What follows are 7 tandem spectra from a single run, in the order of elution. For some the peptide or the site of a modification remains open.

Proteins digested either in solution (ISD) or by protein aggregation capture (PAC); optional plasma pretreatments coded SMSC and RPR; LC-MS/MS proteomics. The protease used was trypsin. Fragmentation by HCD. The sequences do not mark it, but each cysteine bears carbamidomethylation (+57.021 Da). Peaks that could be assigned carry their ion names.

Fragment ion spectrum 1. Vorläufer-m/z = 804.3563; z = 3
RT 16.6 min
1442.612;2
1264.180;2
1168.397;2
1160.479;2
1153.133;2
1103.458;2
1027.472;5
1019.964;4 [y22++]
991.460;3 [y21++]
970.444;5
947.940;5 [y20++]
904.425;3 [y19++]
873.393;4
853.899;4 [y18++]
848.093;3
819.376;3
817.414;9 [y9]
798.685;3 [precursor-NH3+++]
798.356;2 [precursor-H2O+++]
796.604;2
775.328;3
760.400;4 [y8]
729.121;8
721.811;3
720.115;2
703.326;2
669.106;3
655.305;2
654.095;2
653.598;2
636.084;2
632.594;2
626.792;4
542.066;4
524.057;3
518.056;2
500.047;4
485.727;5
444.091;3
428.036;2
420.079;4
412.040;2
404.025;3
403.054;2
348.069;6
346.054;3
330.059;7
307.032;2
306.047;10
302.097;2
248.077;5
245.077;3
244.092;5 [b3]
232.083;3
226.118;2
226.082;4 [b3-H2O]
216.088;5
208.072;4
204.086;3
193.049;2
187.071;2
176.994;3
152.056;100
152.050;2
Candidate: AGDEGSSTTGGSSEENKGPSGSAVSR
How sure: 0.90
Runners-up: none found
Mods: none
Calculated monoisotopic mass: 2410.0480 Da
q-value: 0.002
Observed mass: 2410.047 Da

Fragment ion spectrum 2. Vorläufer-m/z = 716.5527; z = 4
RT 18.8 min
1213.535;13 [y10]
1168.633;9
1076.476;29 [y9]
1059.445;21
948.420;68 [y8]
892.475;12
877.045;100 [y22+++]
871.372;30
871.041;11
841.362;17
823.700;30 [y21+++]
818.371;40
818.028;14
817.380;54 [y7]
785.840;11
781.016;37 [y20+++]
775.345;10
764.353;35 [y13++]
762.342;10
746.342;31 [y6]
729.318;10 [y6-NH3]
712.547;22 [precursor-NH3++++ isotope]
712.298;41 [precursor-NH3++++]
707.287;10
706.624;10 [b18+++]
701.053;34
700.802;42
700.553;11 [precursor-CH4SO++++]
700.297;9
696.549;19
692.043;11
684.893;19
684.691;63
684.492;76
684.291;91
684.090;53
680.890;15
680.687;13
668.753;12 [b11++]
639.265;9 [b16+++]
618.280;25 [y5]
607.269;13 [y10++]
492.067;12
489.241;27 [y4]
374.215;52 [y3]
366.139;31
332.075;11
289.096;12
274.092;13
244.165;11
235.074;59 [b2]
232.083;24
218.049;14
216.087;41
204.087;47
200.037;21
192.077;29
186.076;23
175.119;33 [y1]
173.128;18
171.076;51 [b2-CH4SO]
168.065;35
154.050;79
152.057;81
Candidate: SM[+15.9949]CQGNRDENQSINHQMAQEDAQR
How sure: 0.99
Runners-up: none found
Mods: oxidation on M2
Calculated monoisotopic mass: 2862.1828 Da
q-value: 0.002
Observed mass: 2862.182 Da

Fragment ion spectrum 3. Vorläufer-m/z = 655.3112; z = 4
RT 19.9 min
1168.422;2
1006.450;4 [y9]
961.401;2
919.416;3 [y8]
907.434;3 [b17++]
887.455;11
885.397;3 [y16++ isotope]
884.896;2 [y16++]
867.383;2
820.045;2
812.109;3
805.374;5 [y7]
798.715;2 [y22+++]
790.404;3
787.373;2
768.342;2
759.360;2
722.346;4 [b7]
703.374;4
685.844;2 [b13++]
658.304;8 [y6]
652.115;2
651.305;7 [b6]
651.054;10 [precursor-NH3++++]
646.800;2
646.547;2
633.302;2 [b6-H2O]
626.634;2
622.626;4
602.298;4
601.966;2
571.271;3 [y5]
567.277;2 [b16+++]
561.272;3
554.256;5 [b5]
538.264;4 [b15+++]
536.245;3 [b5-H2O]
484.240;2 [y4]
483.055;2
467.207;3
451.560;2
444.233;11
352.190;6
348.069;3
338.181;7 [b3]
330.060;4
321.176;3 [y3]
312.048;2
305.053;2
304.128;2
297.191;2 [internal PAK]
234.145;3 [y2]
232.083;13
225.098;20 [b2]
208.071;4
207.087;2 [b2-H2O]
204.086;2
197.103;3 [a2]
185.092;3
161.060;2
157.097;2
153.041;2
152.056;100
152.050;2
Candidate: SHLSEPAKPAHSQNQSNFSSYSSK
How sure: 0.99
Runners-up: none found
Mods: none
Calculated monoisotopic mass: 2617.2157 Da
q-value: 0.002
Observed mass: 2617.216 Da

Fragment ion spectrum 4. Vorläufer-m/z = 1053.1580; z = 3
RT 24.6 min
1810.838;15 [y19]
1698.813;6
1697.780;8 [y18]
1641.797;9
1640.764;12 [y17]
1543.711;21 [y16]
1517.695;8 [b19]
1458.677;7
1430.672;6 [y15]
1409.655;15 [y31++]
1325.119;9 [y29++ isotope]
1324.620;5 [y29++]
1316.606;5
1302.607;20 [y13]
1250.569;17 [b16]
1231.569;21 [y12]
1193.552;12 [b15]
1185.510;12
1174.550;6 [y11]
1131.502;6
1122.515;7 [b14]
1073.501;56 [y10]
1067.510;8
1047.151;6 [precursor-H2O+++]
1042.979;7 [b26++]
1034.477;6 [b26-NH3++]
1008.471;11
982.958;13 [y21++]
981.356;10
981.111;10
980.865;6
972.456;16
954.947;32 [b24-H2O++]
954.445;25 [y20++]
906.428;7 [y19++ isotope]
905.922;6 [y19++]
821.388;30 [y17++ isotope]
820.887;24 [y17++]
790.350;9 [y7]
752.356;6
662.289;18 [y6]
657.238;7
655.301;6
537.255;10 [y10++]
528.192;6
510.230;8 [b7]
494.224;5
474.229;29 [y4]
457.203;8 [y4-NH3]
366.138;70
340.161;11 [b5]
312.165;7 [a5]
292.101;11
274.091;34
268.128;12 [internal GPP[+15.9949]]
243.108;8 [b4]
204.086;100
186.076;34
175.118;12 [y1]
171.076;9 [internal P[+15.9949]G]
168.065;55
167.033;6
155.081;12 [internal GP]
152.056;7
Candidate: GGAGPP[+15.9949]GP[+15.9949]EGGKGAAGPP[+15.9949]GPP[+15.9949]GAAGTP[+15.9949]GLQGMP[+15.9949]GER
How sure: 0.70
Runners-up: none found
Observed mass: 3156.452 Da

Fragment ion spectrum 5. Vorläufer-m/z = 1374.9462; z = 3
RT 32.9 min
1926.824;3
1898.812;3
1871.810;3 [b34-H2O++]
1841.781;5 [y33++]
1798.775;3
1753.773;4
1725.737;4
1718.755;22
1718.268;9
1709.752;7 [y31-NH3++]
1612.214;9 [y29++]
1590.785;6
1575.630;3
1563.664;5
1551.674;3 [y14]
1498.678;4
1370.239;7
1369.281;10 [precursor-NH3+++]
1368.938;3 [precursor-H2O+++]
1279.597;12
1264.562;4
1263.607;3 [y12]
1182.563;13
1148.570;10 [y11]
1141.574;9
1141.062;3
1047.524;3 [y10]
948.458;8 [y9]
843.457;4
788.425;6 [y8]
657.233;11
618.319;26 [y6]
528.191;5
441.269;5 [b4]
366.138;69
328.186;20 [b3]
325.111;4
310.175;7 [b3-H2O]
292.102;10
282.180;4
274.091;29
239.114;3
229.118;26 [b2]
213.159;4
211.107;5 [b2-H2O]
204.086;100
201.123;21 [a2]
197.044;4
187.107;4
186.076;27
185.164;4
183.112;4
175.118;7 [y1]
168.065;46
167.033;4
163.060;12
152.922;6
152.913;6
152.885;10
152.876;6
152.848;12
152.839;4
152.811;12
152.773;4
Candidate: EVVLSCPN[+0.9840]GGSLTHTYTHIESCQCQDTVCGLPTGTSR
How sure: 0.85
Runners-up: none found
Mods: deamidation on N8
Calculated monoisotopic mass: 4121.8187 Da
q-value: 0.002
Observed mass: 4121.817 Da

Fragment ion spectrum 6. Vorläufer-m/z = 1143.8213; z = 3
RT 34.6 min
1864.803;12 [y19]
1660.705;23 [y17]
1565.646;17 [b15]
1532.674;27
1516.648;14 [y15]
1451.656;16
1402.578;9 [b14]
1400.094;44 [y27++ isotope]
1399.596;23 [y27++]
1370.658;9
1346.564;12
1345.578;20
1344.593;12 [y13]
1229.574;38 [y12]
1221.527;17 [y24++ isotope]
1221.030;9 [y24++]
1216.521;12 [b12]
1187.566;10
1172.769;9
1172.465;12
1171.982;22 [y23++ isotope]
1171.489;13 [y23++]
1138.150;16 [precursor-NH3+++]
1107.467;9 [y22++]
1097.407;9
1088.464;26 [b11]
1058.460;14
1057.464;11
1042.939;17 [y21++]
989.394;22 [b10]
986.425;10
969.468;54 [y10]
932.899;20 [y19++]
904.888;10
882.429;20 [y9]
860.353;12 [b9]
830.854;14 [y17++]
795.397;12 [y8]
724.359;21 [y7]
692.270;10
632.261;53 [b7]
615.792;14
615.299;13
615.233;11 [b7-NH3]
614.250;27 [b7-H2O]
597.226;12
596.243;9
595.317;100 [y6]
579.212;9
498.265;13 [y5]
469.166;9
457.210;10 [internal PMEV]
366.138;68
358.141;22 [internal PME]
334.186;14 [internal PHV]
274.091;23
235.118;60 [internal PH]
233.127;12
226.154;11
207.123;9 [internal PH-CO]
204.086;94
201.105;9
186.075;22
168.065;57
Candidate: QGSGSSQPMEVQEGYGFGSGDDPYSSAEPHVSGV
How sure: 0.98
Runners-up: none found
Mods: none
Calculated monoisotopic mass: 3428.4375 Da
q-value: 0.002
Observed mass: 3428.442 Da

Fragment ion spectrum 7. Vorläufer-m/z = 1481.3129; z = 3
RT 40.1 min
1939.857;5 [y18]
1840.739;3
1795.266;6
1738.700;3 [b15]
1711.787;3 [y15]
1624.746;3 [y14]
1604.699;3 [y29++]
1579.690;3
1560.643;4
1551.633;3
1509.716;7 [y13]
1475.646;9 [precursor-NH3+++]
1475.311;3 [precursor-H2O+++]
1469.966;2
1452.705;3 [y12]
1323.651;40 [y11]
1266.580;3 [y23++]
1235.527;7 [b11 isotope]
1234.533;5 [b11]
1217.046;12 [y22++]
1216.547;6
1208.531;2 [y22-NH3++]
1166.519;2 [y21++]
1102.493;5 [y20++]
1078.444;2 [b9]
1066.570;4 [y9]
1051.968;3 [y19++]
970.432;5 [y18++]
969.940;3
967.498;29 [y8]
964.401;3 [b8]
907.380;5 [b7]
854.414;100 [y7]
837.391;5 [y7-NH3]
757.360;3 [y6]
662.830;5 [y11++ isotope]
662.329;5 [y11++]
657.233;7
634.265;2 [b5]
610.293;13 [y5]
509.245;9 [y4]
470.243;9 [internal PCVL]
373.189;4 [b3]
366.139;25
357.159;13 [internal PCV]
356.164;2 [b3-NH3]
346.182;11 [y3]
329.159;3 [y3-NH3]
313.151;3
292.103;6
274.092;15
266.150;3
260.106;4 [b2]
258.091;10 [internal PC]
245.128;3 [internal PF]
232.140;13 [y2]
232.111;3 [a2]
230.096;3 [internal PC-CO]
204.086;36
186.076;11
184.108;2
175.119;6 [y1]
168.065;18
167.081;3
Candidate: QMLCTCLGNGVSCQETAVTQTYGGNSN[+0.9840]GEPCVLPFTYNGR
How sure: 0.98
Runners-up: none found
Mods: deamidation on N27
Calculated monoisotopic mass: 4440.9178 Da
Observed mass: 4440.917 Da